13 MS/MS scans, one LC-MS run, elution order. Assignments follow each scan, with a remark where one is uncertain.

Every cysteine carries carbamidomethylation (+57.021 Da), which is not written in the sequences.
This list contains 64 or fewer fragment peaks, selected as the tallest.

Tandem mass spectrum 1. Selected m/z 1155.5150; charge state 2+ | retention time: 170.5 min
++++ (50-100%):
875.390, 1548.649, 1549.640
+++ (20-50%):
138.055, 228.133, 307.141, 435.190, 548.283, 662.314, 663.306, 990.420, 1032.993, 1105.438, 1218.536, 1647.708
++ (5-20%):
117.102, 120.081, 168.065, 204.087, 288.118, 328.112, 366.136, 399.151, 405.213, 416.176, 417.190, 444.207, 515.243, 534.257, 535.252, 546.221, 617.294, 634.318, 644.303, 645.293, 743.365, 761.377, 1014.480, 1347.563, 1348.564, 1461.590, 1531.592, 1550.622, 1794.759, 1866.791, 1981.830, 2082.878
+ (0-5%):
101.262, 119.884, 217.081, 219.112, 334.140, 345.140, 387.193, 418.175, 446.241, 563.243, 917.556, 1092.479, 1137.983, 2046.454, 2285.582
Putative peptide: VQTDAFVSNELDDPDDLQCK isolated at M+1
Confidence in the match: 90%
Matched intensity: 74%
Neutral mass: 2309.015 Da (M+1 peak)
Identified fragments:
120.081,imm. F
217.081,TD internal
219.112,AF internal
228.133,b2
288.118,TDA internal
307.141,y2
328.112,DDP internal
334.140,DAF internal
345.140,QTD internal
405.213,AFVS internal
416.176,QTDA internal
417.190,y3-18
418.175,y3-17
444.207,b4
515.243,b5
548.283,y4
634.318,a6
644.303,b6-18
645.293,b6-17
662.314,b6
663.306,y5
743.365,b7-18
761.377,b7
875.390,y7
990.420,y8
1105.438,y9
1218.536,y10
1347.563,y11
1348.564,y11 13C
1461.590,y12
1531.592,y13-17
1548.649,y13
1549.640,y13 13C
1647.708,y14
1794.759,y15

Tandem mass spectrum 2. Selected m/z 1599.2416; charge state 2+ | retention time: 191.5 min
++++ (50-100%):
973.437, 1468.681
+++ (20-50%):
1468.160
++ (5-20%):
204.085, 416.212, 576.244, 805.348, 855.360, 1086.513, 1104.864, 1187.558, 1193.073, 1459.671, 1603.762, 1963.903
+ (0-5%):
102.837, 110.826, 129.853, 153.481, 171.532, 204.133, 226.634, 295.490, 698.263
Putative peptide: NFPPSQDASGDLYTTSSQLTLPATQCPDGK isolated at M+1
Confidence in the match: 80%
Close rivals: NFPPSQDASGDLYTTSSQ[Deamidated]LTLPATQCPDGK 5%
Neutral mass: 3196.469 Da (M+1 peak)
Identified fragments, assuming the first:
204.133,y2
416.212,y4
576.244,y5
805.348,y7
973.437,y9
1086.513,y10
1187.558,y11
1459.671,y28-17^2
1468.160,y28^2

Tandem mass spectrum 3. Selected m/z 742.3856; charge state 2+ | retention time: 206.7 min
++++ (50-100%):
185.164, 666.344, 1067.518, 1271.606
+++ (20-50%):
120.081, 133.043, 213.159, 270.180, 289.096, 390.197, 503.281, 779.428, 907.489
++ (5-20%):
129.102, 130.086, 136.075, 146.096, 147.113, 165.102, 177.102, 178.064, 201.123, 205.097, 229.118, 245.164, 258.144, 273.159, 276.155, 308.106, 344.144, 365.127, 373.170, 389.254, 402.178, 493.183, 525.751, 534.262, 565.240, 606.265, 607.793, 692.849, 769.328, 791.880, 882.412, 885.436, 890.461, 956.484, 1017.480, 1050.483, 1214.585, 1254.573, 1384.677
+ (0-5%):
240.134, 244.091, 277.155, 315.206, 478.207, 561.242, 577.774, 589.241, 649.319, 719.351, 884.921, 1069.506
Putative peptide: VLGFCQLYLNEK
Confidence in the match: 99%
Matched intensity: 84%
Neutral mass: 1482.757 Da
Identified fragments:
120.081,imm. F
129.102,y1-18
130.086,y1-17
133.043,imm. C(cam)
136.075,imm. Y
147.113,y1
177.102,GF-28 internal
185.164,a2
205.097,GF internal
213.159,b2
244.091,NE internal
258.144,y2-18
270.180,b3
276.155,y2
277.155,LY internal
289.096,CQ internal
308.106,FC internal
365.127,GFC internal
373.170,y3-17
390.197,y3
402.178,CQL internal
478.207,LGFC internal
493.183,GFCQ internal
503.281,y4
525.751,y8-17^2
534.262,y8^2
565.240,CQLY internal
607.793,y9^2
649.319,y5-17
666.344,y5
692.849,y11^2
779.428,y6
890.461,y7-17
907.489,y7
1050.483,y8-17
1067.518,y8
1214.585,y9
1254.573,y10-17
1271.606,y10

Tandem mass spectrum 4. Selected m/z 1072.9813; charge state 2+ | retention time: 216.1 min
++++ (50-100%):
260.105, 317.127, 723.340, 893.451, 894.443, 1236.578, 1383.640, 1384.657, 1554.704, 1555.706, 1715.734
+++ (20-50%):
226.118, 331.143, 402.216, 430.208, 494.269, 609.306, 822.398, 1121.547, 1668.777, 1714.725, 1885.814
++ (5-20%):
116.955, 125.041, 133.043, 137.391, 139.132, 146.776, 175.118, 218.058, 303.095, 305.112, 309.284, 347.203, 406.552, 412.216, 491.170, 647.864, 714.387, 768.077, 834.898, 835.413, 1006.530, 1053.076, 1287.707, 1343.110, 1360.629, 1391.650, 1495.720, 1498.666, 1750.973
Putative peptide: VCGLCGNFDDIAVNDFATR isolated at M+1
Confidence in the match: 75%
Close rivals: VCGLCGN[Deamidated]FDDIAVNDFATR 15%
Neutral mass: 2143.948 Da (M+1 peak)
Identified fragments, assuming the first:
133.043,imm. C(cam)
175.118,y1
218.058,CG internal
260.105,b2
317.127,b3
331.143,CGL internal
347.203,y3
402.216,a4
430.208,b4
491.170,CGLC internal
494.269,y4
609.306,y5
723.340,y6
822.398,y7
893.451,y8
1006.530,y9
1121.547,y10
1236.578,y11
1383.640,y12
1554.704,y14
1555.706,y14 13C
1714.725,y15
1715.734,y15 13C

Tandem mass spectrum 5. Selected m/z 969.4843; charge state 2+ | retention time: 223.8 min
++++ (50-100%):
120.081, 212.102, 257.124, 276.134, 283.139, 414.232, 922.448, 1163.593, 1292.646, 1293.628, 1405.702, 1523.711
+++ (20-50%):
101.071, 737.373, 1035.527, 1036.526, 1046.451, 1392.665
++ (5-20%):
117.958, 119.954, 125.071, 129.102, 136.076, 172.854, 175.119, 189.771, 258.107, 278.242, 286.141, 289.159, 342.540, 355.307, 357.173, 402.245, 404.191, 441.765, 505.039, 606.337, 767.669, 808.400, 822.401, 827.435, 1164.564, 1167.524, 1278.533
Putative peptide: FQQQ[Deamidated]LEQLNAMGFLNR
Confidence in the match: 55%
Close rivals: FQQQLEQLNAMGFLNR isolated at M+1 40%
Neutral mass: 1936.954 Da
Identified fragments, assuming the first:
101.071,imm. Q
120.081,imm. F
175.119,y1
257.124,QQ internal
258.107,QQ[Deamidated] internal
276.134,b2
289.159,y2
402.245,y3
404.191,b3
606.337,y5
737.373,y6
808.400,y7
922.448,y8
1035.527,y9
1036.526,y9 13C
1163.593,y10
1292.646,y11
1405.702,y12
Likely co-fragmented peptide: VADALTNAVAHVDDMPNAL, charge 2, m/z 968.98; its peaks: b3 286.141, b4 357.173, y4 414.232, b14 1392.665, b15 1523.711

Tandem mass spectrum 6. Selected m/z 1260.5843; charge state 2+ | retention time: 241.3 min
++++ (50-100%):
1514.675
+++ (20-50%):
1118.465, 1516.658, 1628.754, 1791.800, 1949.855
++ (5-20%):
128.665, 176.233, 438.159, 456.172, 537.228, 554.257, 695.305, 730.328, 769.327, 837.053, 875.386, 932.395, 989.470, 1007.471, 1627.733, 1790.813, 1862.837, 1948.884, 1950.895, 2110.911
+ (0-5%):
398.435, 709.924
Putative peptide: QGADTVSAYIPDAIWYDYESGAK
Confidence in the match: 90%
Matched intensity: 52%
Neutral mass: 2519.154 Da
Identified fragments:
456.172,b5-17
554.257,b6-18
730.328,b8
769.327,y7
875.386,b9-18
932.395,y8
1118.465,y9
1514.675,y13
1627.733,y14
1790.813,y15
1948.884,y17

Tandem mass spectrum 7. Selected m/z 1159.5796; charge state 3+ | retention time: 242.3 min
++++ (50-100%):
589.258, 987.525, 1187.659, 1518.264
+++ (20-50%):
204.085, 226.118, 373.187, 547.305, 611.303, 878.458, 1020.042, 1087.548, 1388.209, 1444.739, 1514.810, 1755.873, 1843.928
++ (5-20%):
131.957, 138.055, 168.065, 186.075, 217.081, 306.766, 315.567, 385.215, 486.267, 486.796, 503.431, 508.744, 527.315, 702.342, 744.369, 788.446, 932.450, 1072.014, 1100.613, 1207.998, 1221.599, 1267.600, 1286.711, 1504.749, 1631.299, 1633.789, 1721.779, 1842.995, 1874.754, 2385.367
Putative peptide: SEPQFIQLDAHGN[Deamidated]PVSPEDQVSLAQQISDVVK
Confidence in the match: 50%
Close rivals: SEPQFIQ[Deamidated]LDAHGNPVSPEDQVSLAQQISDVVK 25%; SEPQFIQLDAHGNPVSPEDQ[Deamidated]VSLAQQISDVVK 10%
Neutral mass: 3475.717 Da
Identified fragments, assuming the first:
217.081,b2
373.187,PQF internal
486.267,PQFI internal
547.305,y5
589.258,b5
702.342,b6
788.446,y7
878.458,y16^2
1020.042,y19^2
1087.548,y30^3
1100.613,y10
1187.659,y11
1267.600,y24^2
1286.711,y12
1388.209,y26^2
1444.739,y27^2
1518.264,y28^2
1721.779,b16

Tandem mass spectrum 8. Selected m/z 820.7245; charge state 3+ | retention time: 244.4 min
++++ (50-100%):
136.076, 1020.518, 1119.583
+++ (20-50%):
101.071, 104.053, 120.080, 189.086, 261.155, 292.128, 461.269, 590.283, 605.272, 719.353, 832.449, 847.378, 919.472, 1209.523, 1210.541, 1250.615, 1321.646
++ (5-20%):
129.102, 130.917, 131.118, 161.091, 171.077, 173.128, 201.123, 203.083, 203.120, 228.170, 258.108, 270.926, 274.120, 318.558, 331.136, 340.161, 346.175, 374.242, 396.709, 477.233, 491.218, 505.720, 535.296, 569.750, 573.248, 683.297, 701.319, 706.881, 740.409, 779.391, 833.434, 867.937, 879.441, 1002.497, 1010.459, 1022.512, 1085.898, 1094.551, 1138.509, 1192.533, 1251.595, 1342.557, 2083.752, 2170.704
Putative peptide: TSTSNVEQYQAMVTSLEESLNK isolated at M+1
Confidence in the match: 90%
Matched intensity: 73%
Neutral mass: 2459.152 Da (M+1 peak)
Identified fragments:
101.071,imm. Q
104.053,imm. M
129.102,y1-18
136.076,imm. Y
161.091,a2
171.077,b2-18
173.128,VT-28 internal
189.086,b2
201.123,VT internal
203.083,AM internal
258.108,EQ internal
261.155,y2
292.128,QY internal
374.242,y3
461.269,y4
491.218,b5
573.248,b6-17
590.283,b6
701.319,b7-18
719.353,y6
832.449,y7
847.378,b8
919.472,y8
1002.497,y9-18
1010.459,b9
1020.518,y9
1119.583,y10
1138.509,b10
1192.533,b11-17
1209.523,b11
1250.615,y11
1321.646,y12

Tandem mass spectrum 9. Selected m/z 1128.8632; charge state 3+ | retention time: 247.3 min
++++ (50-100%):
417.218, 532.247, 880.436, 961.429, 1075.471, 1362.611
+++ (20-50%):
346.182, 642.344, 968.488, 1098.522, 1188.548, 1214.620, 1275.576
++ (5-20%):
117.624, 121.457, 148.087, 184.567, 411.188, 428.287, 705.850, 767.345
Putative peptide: QLADLENLAFVTDGNFDSASSLNSDNLDAGNR isolated at M+1
Confidence in the match: 90%
Matched intensity: 86%
Neutral mass: 3383.568 Da (M+1 peak)
Identified fragments:
346.182,y3
411.188,b4-17
417.218,y4
532.247,y5
767.345,b7-17
880.436,b8-17
961.429,y9
968.488,b9
1075.471,y10
1098.522,b10-17
1188.548,y11
1214.620,b11
1275.576,y12
1362.611,y13

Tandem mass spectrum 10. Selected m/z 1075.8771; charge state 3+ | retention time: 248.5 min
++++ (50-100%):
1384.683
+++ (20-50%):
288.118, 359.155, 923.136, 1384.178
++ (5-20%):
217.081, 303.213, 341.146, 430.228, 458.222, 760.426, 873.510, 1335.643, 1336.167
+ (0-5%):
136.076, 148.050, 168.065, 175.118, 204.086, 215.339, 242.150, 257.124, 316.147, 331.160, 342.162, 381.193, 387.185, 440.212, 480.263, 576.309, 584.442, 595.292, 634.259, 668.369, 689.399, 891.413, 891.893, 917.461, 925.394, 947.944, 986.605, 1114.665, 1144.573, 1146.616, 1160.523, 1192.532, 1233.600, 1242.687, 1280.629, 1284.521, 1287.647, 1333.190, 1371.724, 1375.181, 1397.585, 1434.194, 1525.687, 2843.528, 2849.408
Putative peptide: SEAAVPPWVDTNDEETIQQQILALSADKR isolated at M+1
Confidence in the match: 85%
Matched intensity: 77%
Neutral mass: 3224.609 Da (M+1 peak)
Identified fragments:
175.118,y1
217.081,b2
242.150,IQ internal
257.124,QQ internal
288.118,b3
303.213,y2
316.147,VDT internal
331.160,a4
341.146,b4-18
359.155,b4
381.193,PPW internal
387.185,LSAD internal
430.228,a5
440.212,b5-18
458.222,b5
576.309,y5
689.399,y6
760.426,y7
873.510,y8
986.605,y9
1114.665,y10
1144.573,y20^2
1375.181,y24-18^2
1384.178,y24^2
1384.683,y24^2 13C
2849.408,y25-17

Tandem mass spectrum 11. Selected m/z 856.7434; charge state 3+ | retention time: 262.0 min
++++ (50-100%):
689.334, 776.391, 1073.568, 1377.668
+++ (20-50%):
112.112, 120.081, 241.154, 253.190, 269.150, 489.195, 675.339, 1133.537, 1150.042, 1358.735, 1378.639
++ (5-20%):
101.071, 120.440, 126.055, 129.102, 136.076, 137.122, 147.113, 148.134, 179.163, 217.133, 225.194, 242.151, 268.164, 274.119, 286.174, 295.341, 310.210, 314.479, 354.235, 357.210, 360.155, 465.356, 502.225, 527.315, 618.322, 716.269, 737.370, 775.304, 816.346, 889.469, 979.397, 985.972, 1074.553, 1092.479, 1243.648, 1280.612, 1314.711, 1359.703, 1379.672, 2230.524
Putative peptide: SESNEDLFGLVPFDEITGSQQQK
Confidence in the match: 99%
Matched intensity: 42%
Neutral mass: 2567.208 Da
Identified fragments:
101.071,imm. Q
120.081,imm. F
129.102,y1-18
147.113,y1
310.210,LVP internal
360.155,PFD internal
489.195,PFDE internal
618.322,y5
675.339,y6
689.334,y12^2
775.304,b7
776.391,y7
889.469,y8
979.397,b9
1092.479,b10
1133.537,y10
1280.612,y11
1377.668,y12

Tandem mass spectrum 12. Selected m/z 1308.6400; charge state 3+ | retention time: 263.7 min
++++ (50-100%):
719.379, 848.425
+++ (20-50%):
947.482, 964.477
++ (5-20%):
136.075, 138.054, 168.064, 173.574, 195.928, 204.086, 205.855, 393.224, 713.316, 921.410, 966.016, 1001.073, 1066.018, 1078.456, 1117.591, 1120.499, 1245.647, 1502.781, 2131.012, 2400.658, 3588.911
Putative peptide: ALCGFTEAAAQAAYLVGVSDPNSQAGQQGLVEPTQFAR isolated at M+1
Confidence in the match: 60%
Neutral mass: 3922.898 Da (M+1 peak)
Identified fragments:
136.075,imm. Y
393.224,y3
719.379,y6
848.425,y7
921.410,b9
947.482,y8
964.477,y18^2
1117.591,y10
1120.499,b11
1245.647,y11

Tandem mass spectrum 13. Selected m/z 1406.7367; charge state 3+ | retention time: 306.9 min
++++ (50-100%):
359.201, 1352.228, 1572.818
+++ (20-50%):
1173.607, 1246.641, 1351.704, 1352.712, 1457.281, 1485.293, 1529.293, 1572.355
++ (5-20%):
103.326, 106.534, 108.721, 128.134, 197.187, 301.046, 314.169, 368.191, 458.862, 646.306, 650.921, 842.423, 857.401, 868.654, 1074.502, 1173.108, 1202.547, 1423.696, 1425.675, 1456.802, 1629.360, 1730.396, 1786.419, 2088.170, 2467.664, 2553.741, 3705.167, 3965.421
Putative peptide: VDVFNANSNLSSGPLPIFPLEQLVNKPVEELPEGVDPSR isolated at M+1
Confidence in the match: 80%
Neutral mass: 4217.188 Da (M+1 peak)
Identified fragments:
314.169,b3
359.201,y3
646.306,b6
1074.502,b10
1173.108,y21^2
1173.607,y21^2 13C
1246.641,y22^2
1351.704,y24^2
1423.696,y13
1456.802,y26^2
1485.293,y27^2
1572.355,y29^2
1786.419,y33^2

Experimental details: Organism(s): Homo sapiens. Tryptic peptide digest (20 ug), online 2D-RP/RPLC with first-dimension fractions concatenated or not, 10 fractions alternating between two trap/analytical columns, 360 min gradients, Q Exactive LC-MS/MS. Recorded for this sample: fraction: 07. Cleaved with trypsin. The fragments were produced by HCD.